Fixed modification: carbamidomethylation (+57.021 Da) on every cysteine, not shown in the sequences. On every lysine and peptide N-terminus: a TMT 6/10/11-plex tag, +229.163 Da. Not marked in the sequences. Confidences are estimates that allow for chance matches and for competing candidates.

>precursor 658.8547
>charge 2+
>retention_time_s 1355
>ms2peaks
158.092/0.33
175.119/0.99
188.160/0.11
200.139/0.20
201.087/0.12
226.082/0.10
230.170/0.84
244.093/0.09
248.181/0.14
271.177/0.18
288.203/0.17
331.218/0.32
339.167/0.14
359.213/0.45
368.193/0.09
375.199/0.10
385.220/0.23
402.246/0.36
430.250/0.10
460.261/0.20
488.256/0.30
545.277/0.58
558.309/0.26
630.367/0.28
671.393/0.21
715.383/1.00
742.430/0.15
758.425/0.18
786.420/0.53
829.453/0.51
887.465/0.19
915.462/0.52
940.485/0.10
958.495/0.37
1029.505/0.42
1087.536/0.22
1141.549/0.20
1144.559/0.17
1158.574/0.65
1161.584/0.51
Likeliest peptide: EEGLGAENLR
Assignment confidence: 99%
Modifications: only the fixed ones
Monoisotopic mass: 1315.6935 Da
Error: +1.0 ppm
Cleavages seen: 8 of 9
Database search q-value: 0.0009
Source protein: Acetyl-CoA carboxylase 1 (Acaca, P11497)
Location: 1788-1797
Explained peaks: 715.38 is b5, 175.12 is y1, 230.17 is cleaved tag, 545.28 is b3, 786.42 is b6, 915.46 is b7, 829.45 is y8, 359.21 is b1, 1029.51 is b8, 958.50 is y9, 402.25 is y3, 158.09 is y1-17, 331.22 is a1, 488.26 is b2, 385.22 is y3-17, 460.26 is a2, 887.47 is a7, 271.18 is y2-17, 758.43 is a6, 288.20 is y2, 201.09 is AE internal, 226.08 is EN-18 internal, 940.49 is y9-18, 244.09 is EN internal

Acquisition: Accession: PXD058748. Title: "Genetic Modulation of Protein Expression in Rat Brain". Species: Rattus norvegicus. Recorded for this sample: material: whole brain. The peptides come from proteins digested with trypsin. Tandem mass spectra were obtained on Orbitrap Fusion by means of HCD fragmentation.